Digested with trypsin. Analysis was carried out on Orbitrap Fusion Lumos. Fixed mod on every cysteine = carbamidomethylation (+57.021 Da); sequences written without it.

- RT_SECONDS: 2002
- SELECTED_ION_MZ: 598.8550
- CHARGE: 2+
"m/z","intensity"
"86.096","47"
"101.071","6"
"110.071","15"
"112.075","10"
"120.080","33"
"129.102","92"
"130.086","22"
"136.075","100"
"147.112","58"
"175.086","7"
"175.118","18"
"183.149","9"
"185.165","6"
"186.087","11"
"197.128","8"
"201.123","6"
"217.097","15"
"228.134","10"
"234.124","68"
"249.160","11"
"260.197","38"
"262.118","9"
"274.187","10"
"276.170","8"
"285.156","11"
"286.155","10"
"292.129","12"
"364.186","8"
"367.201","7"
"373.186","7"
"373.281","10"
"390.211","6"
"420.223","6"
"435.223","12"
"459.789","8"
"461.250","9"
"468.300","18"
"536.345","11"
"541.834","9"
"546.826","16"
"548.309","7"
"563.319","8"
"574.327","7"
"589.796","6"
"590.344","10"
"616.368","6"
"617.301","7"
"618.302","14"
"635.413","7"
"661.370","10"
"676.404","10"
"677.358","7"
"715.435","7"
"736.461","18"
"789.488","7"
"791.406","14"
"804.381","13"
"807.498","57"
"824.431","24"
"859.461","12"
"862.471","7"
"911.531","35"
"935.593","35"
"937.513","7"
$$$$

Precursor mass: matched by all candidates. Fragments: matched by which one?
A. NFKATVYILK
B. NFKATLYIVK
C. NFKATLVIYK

Option A. Match counts for b and y ions: 16 for A, 10 for B and 10 for C.

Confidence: confident
Fragment assignments: 86.096 imm L/I | 120.080 imm F | 129.102 y1-H2O | 130.086 y1-NH3 | 136.075 imm Y | 147.112 y1 | 201.123 int TV | 234.124 a2 | 260.197 y2 | 262.118 b2 | 276.170 int FK | 364.186 int TVY | 373.186 b3-NH3 | 373.281 y3 | 390.211 b3 | 435.223 int ATVY | 459.789 y8-NH3^2 | 461.250 b4 | 468.300 y8^2 | 536.345 y4 | 541.834 y9^2 | 590.344 p-NH3^2 | 635.413 y5 | 661.370 b6 | 736.461 y6 | 789.488 y7-H2O | 807.498 y7 | 824.431 b7 | 935.593 y8 | 937.513 b8